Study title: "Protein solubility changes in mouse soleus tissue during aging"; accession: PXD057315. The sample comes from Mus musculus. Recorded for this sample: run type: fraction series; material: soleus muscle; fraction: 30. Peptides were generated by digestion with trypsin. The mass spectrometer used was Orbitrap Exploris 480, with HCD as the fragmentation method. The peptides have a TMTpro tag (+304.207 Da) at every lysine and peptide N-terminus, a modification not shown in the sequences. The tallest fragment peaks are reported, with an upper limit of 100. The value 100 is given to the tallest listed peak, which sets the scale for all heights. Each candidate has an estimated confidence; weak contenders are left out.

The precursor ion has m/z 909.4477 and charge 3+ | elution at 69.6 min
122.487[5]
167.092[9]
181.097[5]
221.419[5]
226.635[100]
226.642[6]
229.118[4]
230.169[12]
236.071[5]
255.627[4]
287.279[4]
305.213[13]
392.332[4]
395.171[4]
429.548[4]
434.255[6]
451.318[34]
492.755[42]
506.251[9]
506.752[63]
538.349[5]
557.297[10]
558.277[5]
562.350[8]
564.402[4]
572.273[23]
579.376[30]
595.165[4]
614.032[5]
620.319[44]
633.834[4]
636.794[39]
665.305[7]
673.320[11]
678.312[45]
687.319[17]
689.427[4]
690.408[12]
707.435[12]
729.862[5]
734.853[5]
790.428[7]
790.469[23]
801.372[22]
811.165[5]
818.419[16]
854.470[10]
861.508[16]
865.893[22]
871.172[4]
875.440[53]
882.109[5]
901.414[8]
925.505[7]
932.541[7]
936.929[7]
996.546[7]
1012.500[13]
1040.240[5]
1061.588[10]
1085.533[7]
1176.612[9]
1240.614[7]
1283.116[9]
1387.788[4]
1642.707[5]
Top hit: EGEPTGHMETLDEAAM(+15.99)QQK
Chance of being right: 99%
Could also be: none found
PTMs: oxidation on M16; Formula: C101[13C]14H186N26[15N]4O41S2; Precursor mass error: +1.0 ppm; Matched intensity: 65%; Cleavages seen: 16 of 18; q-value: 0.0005; Protein: Cardiomyopathy-associated protein 5 (Cmya5, Q70KF4); Protein positions: 2982-3000; Protein's organism: Mus musculus; Measured neutral mass: 2725.321 Da
Marked peaks:
506.752: b(7)++
875.440: b(6)+
678.312: b(10)-H2O++
620.319: b(3)+
636.794: b(9)++
451.318: y(1)+
579.376: y(2)+
572.273: b(8)++
790.469: y(4)-CH4SO+
801.372: b(12)++
865.893: b(13)++
687.319: b(10)++
818.419: b(5)+
861.508: y(5)-CH4SO+
1012.500: b(7)+
305.213: tag ion
690.408: y(3)-NH3+
707.435: y(3)+
1061.588: y(7)-CH4SO+
854.470: y(4)+
1176.612: y(8)-CH4SO+
562.350: y(2)-NH3+
901.414: b(14)++
925.505: y(5)+
932.541: y(6)-CH4SO+
790.428: a(5)+
936.929: b(15)++
996.546: y(6)+
1240.614: y(8)+
434.255: b(1)+
734.853: b(11)-H2O++
689.427: y(3)-H2O+
229.118: int LD